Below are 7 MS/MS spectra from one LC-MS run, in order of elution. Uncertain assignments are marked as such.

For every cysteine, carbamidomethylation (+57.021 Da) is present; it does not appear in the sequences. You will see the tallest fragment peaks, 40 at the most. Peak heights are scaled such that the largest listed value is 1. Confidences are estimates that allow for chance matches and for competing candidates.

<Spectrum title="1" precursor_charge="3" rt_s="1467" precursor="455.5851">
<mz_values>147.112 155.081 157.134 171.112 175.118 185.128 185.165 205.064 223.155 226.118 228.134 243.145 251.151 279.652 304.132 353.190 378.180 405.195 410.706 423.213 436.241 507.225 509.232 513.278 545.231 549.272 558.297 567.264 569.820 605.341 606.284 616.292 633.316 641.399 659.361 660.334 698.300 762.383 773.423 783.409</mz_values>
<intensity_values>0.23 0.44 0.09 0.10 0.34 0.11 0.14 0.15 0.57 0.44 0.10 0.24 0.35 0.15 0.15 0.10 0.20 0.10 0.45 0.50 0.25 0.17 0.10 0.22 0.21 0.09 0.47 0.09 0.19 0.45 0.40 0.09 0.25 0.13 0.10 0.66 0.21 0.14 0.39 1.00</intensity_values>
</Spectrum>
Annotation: 155.081 b2 | 175.118 y1 | 226.118 b3 | 279.652 y5^2+ | 436.241 y12^3+ | 513.278 y9^2+ | 558.297 y5 | 569.820 y10^2+ | 605.341 y11^2+ | 783.409 y7
Assignment: GPALNKPQPQASR at M+1
Probability: 99%
Backbone bonds with an ion: 7 of 12 | Protein's organism: Cricetulus griseus | Precursor neutral mass: 1363.733 Da (M+1 peak)

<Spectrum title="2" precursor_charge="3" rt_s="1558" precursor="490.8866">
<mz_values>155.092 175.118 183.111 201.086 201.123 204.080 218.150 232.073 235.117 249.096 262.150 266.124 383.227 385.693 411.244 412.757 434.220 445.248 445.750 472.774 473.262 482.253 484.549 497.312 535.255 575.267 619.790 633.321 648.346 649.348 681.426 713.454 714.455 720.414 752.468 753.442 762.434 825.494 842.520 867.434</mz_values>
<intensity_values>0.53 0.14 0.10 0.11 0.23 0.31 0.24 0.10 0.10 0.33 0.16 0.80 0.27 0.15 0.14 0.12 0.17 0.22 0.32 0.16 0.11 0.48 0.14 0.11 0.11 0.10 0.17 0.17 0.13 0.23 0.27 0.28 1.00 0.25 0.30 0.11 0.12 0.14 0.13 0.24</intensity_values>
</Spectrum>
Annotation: 175.118 y1 | 204.080 a2 | 232.073 b2 | 262.150 y2 | 385.693 y6^2+ | 434.220 y7^2+ | 484.549 prec-H2O^3+ | 575.267 y10-H2O^2+ | 619.790 y11^2+ | 633.321 y5 | 867.434 y7
Assignment: CAAEGNPHELESR at M+1
Probability: 99%
Backbone bonds with an ion: 6 of 12 | Precursor neutral mass: 1469.638 Da (M+1 peak)

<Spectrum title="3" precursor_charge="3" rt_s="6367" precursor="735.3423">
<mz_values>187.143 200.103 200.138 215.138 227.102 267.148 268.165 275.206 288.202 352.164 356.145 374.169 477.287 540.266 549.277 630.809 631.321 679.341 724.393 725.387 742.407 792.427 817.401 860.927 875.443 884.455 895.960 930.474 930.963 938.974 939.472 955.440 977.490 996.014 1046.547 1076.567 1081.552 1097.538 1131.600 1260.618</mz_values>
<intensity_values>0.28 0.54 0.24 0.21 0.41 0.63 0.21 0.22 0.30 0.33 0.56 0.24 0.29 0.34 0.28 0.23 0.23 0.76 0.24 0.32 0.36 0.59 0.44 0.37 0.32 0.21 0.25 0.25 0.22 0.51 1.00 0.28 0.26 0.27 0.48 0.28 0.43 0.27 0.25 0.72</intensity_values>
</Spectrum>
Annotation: 267.148 a2 | 352.164 b3 | 374.169 PFE internal | 630.809 y10^2+ | 817.401 y13^2+ | 860.927 y14^2+ | 977.490 y8 | 1260.618 y10
Assignment: FFGMSPFEPWTTEDKVER at M+1
Probability: 85%
Backbone bonds with an ion: 5 of 17 | Protein's organism: Cricetulus griseus | Precursor neutral mass: 2203.005 Da (M+1 peak)

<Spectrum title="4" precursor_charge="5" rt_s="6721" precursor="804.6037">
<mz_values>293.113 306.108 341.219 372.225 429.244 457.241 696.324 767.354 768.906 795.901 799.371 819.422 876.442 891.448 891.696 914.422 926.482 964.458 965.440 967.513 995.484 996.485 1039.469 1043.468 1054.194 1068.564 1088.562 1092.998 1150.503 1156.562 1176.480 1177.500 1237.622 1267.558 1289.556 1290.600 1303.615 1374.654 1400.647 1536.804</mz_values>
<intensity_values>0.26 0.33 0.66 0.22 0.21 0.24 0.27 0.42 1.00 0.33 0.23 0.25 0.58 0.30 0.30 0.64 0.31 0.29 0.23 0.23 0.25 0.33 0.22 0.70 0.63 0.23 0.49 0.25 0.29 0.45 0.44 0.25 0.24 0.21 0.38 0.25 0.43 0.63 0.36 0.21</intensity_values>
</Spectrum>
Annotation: 429.244 a5 | 457.241 b5 | 799.371 b16-H2O^2+ | 819.422 y14^2+ | 876.442 y15^2+ | 1088.562 y19^2+
Assignment: QASGIPGFTPTEEKDGNLPDIVNSGSLHEFLVNLHER at M+1
Probability: 55%
Precursor neutral mass: 4017.982 Da (M+1 peak)

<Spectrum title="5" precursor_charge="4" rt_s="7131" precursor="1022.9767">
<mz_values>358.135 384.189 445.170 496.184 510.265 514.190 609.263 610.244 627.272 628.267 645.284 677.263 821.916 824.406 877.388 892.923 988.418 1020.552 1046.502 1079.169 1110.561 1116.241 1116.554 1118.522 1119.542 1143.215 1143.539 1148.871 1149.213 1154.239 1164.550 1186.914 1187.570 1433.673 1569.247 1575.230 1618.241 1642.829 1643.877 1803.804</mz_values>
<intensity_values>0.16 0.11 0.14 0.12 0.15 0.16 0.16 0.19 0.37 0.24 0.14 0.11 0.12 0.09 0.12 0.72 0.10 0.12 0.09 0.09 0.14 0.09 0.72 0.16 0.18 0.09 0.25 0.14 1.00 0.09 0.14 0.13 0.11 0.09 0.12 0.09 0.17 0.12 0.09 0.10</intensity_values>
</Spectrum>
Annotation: 358.135 b3 | 445.170 b4 | 510.265 y4 | 514.190 b5-H2O | 627.272 b6-H2O | 628.267 b6-NH3 | 645.284 b6 | 677.263 y5 | 821.916 y14^2+ | 877.388 y7 | 988.418 y8-NH3 | 1020.552 y9-H3PO4 | 1118.522 y9 | 1148.871 y30^3+ | 1642.829 y14
Assignment: DQNSSLPISSQDELMEAEKSEQPLSQVIQSLS[Phospho]PEHK
Probability: 60%
Precursor neutral mass: 4087.878 Da

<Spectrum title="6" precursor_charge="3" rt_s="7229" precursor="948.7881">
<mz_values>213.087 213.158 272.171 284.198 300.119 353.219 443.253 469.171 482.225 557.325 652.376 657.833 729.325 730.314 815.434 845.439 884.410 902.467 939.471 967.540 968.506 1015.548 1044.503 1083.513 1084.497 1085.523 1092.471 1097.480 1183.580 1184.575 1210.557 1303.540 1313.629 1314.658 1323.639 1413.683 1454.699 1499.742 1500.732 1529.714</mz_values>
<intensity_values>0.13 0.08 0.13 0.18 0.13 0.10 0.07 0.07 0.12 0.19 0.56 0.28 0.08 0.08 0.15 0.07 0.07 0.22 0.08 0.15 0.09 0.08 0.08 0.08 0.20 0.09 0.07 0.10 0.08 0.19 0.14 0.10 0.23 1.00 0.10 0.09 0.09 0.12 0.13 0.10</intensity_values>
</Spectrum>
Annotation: 213.087 PD internal | 272.171 y2 | 300.119 PSD internal | 652.376 y6 | 657.833 y12^2+ | 729.325 b7 | 815.434 y7 | 902.467 y8 | 1015.548 y9 | 1184.575 y23^2+ | 1303.540 b13 | 1314.658 y12 | 1529.714 b15
Assignment: MDTQGPVSGSMPDLLPSDLSYPSPVPR at M+1
Probability: 90%
Backbone bonds with an ion: 9 of 26 | Precursor neutral mass: 2843.342 Da (M+1 peak)

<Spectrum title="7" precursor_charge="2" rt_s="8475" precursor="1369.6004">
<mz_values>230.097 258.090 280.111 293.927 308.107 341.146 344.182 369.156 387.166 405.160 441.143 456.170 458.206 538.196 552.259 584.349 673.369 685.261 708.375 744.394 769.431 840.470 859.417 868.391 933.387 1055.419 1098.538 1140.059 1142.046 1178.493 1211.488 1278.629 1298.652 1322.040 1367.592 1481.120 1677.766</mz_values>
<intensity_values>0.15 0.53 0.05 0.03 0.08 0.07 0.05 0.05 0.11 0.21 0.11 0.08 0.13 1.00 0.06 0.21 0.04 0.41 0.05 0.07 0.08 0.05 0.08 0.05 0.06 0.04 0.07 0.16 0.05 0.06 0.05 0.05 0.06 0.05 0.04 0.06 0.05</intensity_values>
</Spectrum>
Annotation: 341.146 PDQ internal | 344.182 TEL internal | 405.160 FPC internal | 441.143 y3 | 456.170 DPDQ internal | 538.196 y4 | 685.261 y5 | 744.394 b7 | 859.417 b8 | 1677.766 b15
Assignment: IMTELGVDPDQDTYVNYVFPCFD
Probability: 90%
Backbone bonds with an ion: 6 of 22 | Protein's organism: Cricetulus griseus | Precursor neutral mass: 2737.186 Da

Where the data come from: Source species: Cricetulus griseus. The study asks how lowering culture temperature changes the proteome of a monoclonal antibody-producing CHO-K1 cell line. Shake-flask cultures were grown at 37 °C, and after 48 h some flasks were shifted to 31 °C while the others stayed at 37 °C. Cells were sampled for label-free LC-MS/MS proteomics. The sample: strain: CHO-K1 (monoclonal antibody producing); material: cells; medium: SFM-II; treatment: temperature shift to 31 °C. Protein digestion was performed with trypsin. Recorded with HCD fragmentation (instrument: Orbitrap Eclipse).